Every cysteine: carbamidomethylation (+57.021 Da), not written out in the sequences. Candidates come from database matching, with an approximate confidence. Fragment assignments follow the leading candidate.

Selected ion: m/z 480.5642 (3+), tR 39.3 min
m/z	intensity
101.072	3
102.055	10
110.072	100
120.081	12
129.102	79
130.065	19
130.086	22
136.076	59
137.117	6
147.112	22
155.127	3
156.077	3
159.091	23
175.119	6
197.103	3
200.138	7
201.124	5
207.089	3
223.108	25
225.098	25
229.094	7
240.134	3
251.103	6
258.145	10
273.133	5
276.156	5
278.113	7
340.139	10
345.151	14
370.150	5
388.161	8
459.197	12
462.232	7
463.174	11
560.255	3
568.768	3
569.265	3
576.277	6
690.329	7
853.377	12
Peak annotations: 110.072 (immonium H) | 129.102 (y1-18) | 136.076 (immonium Y) | 223.108 (y3-17^2) | 225.098 (b2) | 159.091 (immonium W) | 130.086 (y1-17) | 147.112 (y1) | 459.197 (b4) | 853.377 (y6) | 102.055 (immonium E) | 258.145 (y2-18) | 388.161 (b3) | 229.094 (int. NN) | 278.113 (int. YN) | 200.138 (int. AK) | 462.232 (y3) | 251.103 (int. SY) | 576.277 (y4) | 276.156 (y2) | 370.150 (b3-18) | 197.103 (a2) | 207.089 (b2-18)
Peptide matches:
1. HSYAKYNNWEK	firm, 99%
Mods: none | Theoretical neutral mass: 1438.6630 Da | Precursor error: +5.4 ppm | Bond coverage: 8 of 10 | Protein: Mast cell carboxypeptidase A (CPA3, P15088) | Position in protein: 114-124 | Species: Homo sapiens | Order not shown by the fragments: H1-S2, Y6-N7

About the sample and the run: The sample under study is from Homo sapiens. Recorded for this sample: material: breast tumour tissue (FFPE) spiked with super-SILAC mix. Digestion was done with trypsin. Fragmentation technique: HCD.